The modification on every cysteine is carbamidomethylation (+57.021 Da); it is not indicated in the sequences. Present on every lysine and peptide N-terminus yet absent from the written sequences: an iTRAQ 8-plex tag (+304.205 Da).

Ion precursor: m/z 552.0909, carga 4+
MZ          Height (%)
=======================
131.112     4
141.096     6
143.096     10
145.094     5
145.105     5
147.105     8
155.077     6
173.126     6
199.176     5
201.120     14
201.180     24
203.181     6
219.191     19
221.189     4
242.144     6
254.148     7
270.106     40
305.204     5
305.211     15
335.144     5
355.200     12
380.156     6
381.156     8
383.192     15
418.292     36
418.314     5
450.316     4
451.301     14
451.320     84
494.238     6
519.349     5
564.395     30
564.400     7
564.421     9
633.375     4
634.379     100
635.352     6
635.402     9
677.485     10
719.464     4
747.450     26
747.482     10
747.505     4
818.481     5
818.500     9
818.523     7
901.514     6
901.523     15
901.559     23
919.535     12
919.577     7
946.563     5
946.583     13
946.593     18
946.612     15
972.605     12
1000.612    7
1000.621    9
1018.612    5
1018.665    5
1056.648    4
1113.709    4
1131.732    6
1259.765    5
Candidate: ITDIATVLQPGDILK
Probability correct: 0.99
Mods: only the fixed ones; Formula: C86[13C]14H173N23[15N]2O29; Theoretical neutral mass: 2204.3241 Da; Error: +4.7 ppm; Bond coverage: 11 of 14; Species: Arachis hypogaea; Precursor neutral mass: 2204.334 Da
Fragment matches:
b3: 634.379
y1: 451.320
b1: 418.292
b4: 747.450
b6-18: 901.523
whole tag: 305.211
int PGDI: 383.192
y6: 946.583
b6: 919.535
y3: 677.485
b5: 818.500
y9-17^2: 635.402
b7-18: 1000.612
y2: 564.400
b9: 1259.765
b2: 519.349
b7: 1018.612
y7-18: 1056.648
a4: 719.464

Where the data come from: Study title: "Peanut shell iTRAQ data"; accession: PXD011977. The biological source of the sample is Arachis hypogaea. Experimental condition: run type: fraction series; material: shell; extract: high-pH reversed-phase peptide fraction; itraq channels: mixed treatment conditions. Digestion was done with trypsin. The mass spectrometer used for acquisition was TripleTOF 5600.